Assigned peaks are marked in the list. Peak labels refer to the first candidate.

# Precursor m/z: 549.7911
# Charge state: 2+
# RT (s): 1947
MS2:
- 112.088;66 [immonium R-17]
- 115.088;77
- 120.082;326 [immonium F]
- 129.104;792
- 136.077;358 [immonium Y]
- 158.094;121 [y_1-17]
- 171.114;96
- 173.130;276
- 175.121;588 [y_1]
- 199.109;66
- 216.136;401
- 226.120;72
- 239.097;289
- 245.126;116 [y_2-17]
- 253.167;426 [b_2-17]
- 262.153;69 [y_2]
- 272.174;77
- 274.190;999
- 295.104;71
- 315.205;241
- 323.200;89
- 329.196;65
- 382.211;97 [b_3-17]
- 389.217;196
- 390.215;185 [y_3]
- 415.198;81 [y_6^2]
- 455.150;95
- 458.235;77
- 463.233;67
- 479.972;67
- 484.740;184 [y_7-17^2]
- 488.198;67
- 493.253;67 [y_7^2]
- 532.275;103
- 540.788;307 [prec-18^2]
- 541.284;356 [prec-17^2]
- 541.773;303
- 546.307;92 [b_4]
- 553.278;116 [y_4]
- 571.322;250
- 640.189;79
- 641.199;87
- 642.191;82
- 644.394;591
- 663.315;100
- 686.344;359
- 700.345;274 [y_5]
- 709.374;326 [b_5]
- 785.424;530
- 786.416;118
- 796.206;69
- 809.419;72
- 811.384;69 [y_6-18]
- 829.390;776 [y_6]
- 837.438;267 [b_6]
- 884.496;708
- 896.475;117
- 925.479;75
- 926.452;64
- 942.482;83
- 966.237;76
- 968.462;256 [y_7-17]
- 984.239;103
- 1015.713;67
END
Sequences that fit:
  IREFYQSR (firm)
Chemical formula: C49H75N15O14
Precursor error: +5.3 ppm
Bonds covered: 7 of 7
From protein: Polycomb group RING finger protein 1 (PCGF1, Q9BSM1)
Protein positions: 123-130
Taxon: Homo sapiens
Neutral mass: 1097.568 Da

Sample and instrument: The sample originates from Homo sapiens. The protease used was trypsin. Note that fragmentation was by HCD.